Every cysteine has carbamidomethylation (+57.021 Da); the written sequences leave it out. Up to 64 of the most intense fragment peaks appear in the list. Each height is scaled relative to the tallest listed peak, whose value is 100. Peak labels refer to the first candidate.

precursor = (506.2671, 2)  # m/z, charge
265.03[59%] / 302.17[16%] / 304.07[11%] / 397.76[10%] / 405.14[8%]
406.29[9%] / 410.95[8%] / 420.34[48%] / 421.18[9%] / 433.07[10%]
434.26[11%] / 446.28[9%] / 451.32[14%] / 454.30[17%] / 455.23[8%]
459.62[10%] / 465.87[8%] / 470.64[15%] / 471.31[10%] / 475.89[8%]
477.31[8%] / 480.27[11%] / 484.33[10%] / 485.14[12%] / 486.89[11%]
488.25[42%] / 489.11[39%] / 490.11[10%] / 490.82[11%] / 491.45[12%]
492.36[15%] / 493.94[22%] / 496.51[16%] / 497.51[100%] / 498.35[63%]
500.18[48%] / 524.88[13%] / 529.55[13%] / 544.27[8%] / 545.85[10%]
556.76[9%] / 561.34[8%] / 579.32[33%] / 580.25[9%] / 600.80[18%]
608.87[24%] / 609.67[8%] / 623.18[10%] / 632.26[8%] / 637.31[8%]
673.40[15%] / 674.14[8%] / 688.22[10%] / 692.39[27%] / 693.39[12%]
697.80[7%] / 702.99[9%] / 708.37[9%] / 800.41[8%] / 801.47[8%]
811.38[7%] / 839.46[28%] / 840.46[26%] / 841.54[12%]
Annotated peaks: y2 +ER (304.07), y3 +F (451.32), y4 +Q (579.32), y5 +L (692.39), y6 +F (839.46), y6++ (420.34), b5 (561.34), b6 +F (708.37), y3-NH3 (434.26), b3-H2O (302.17), b5-NH3 (544.27), precursor-H2O++ (497.51), y4 isotope (580.25), y5 isotope (693.39)
Candidates, best first:
1. ATFLQFER (very strong)
PTMs: none
Chemical formula: C47H70N12O13
Precursor mass error: +1.1 ppm
Share of listed intensity explained: 31%
Protein: Thiamine pyrophosphokinase (KP509_26G025700, A0A8T2RKI6)
Position in protein: 14-21
Measured neutral mass: 1010.520 Da

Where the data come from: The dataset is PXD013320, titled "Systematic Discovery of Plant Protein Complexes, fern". Material from Ceratopteris richardii was analysed. The sample: run type: fraction series; material: frond extract; extract: native extract, size exclusion chromatography. The sample was digested using trypsin. Which instrument? Orbitrap Fusion. Fragment tolerance: 0.5 m/z.